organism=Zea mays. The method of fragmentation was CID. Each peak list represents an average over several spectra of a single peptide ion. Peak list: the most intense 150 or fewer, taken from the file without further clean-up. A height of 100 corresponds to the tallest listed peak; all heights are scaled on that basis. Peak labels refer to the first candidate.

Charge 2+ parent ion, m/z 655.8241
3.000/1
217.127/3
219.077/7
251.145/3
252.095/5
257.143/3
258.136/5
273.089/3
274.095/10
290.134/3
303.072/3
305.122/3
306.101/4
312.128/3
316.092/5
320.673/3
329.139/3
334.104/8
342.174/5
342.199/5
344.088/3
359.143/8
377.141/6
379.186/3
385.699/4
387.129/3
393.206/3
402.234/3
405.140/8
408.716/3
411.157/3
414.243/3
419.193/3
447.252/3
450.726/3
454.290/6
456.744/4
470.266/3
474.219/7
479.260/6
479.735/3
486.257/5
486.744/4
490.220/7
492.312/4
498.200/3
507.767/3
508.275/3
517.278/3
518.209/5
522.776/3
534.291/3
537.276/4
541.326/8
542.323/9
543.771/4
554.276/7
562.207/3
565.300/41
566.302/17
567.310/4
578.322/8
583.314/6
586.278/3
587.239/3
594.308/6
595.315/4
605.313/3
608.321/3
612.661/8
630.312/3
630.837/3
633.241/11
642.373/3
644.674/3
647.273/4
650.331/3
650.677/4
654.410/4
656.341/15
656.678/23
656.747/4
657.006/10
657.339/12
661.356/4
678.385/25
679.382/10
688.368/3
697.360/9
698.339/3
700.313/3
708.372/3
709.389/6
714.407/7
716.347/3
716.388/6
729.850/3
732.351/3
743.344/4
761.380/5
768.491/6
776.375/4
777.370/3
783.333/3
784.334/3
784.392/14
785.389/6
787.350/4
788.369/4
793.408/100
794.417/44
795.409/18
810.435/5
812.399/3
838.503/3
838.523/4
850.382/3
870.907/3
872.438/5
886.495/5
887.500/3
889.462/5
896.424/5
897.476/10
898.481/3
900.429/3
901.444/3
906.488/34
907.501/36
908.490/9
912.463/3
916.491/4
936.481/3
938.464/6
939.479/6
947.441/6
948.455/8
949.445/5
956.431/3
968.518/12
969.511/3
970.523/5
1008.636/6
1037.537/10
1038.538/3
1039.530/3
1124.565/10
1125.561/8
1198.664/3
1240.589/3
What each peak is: 793.41 y6+; 794.42 y6+ 13C; 565.30 y4+; 907.50 y7+ 13C; 906.49 y7+; 678.39 y5+; 795.41 y6+ 13C2; 566.30 y4+ 13C; 633.24 b6+; 679.38 y5+ 13C; 1124.57 y9+; 1037.54 y8+; 274.10 b3+; 908.49 y7+ 13C2; 1125.56 y9+ 13C; 334.10 int DSM; 405.14 b4+; 490.22 a5+; 554.28 y9-NH3++; 377.14 a4+; 889.46 y7-NH3+; 316.09 int DSM-H2O; 518.21 b5+; 342.20 int IDL; 661.36 y5-NH3+; 776.38 y6-NH3+; 567.31 y4+ 13C2; 777.37 y6-NH3+ 13C; 402.23 y3+; 387.13 b4-H2O+; 1038.54 y8+ 13C
ID: ADSMIDLYLNR
P(correct): 99%
Modified residues: none | Calculated monoisotopic mass: 1309.6336 Da | Share of listed intensity explained: 46% | Order not fixed by the main ion series: A1-D2, L9-R11